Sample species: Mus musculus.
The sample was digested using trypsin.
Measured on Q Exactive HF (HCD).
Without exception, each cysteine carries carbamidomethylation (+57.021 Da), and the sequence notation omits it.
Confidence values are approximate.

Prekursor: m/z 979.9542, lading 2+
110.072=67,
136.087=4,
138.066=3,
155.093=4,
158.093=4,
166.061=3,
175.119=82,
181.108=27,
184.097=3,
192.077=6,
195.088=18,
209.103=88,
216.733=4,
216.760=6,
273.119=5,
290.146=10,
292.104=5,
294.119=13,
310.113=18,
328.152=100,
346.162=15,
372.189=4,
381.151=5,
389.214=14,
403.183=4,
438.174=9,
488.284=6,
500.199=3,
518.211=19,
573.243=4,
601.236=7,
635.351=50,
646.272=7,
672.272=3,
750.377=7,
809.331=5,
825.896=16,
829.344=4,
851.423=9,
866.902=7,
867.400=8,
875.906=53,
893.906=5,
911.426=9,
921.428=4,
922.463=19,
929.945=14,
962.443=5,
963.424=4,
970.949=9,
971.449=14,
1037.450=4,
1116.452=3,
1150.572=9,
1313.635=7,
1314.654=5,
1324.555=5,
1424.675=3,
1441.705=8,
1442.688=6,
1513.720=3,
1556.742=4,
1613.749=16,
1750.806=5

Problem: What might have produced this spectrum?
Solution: HAHGDQYK(+100.02)ATDFVVDR
Match confidence: 0.99

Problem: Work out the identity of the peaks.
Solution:
110.072: imm H
158.093: y1-NH3
175.119: y1
181.108: a2
195.088: HG internal
209.103: b2
273.119: y2-NH3
290.146: y2
310.113: HGD internal
328.152: b3-H2O
346.162: b3
372.189: y3-NH3
381.151: AHGD internal
389.214: y3
403.183: b4
438.174: HGDQ internal
488.284: y4
500.199: b5-H2O
518.211: b5
635.351: y5
646.272: b6
750.377: y6
809.331: b7
851.423: y7
866.902: y14-H2O++
867.400: y14-NH3++
875.906: y14++
911.426: y15++
922.463: y8
970.949: precursor-H2O++
971.449: precursor-NH3++
1037.450: b8
1150.572: y9
1313.635: y10
1324.555: b11
1424.675: y11-NH3
1441.705: y11
1613.749: y13
1750.806: y14